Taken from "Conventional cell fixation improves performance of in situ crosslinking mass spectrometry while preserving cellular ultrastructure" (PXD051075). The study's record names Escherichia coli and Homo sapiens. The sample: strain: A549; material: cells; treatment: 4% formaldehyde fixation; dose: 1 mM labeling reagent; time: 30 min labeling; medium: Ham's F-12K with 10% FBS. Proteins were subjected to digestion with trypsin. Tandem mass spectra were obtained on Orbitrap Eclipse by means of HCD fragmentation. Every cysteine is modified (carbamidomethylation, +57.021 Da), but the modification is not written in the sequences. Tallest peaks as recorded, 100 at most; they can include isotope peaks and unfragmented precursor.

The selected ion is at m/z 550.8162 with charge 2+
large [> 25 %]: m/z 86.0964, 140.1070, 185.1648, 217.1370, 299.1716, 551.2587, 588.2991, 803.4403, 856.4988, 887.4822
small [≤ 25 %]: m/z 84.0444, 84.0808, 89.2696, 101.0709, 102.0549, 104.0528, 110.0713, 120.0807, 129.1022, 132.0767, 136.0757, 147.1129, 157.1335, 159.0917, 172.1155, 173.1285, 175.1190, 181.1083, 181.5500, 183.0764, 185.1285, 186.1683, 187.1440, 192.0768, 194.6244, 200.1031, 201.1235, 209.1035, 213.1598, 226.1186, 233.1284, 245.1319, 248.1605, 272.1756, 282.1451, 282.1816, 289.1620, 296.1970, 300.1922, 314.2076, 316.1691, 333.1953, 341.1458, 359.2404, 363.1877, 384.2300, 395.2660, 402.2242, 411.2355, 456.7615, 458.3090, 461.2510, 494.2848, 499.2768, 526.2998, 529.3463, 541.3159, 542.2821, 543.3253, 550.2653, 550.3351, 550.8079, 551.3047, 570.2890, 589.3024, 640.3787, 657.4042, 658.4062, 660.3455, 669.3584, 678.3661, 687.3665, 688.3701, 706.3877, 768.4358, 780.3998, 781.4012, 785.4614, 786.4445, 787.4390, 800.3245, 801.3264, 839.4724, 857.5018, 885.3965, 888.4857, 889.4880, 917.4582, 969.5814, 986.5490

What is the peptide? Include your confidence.
MLAQQAVK(prop)R
Posterior probability: 90%

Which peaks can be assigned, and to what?
217.1370: a2; 856.4988: y7; 86.0964: Imm-L/I; 299.1716: int QAV; 657.4042: y5; 175.1190: y1; 245.1319: b2; 529.3463: y4; 785.4614: y6; 857.5018: y7 iso1; 104.0528: Imm-M; 458.3090: y3; 359.2404: y2; 316.1691: b3; 658.4062: y5 iso1; 101.0709: Imm-Q; 768.4358: y6-NH3; 969.5814: y8; 84.0444: Imm-Q-NH3; 839.4724: y7-NH3; 640.3787: y5-NH3

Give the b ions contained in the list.
b2 and b3.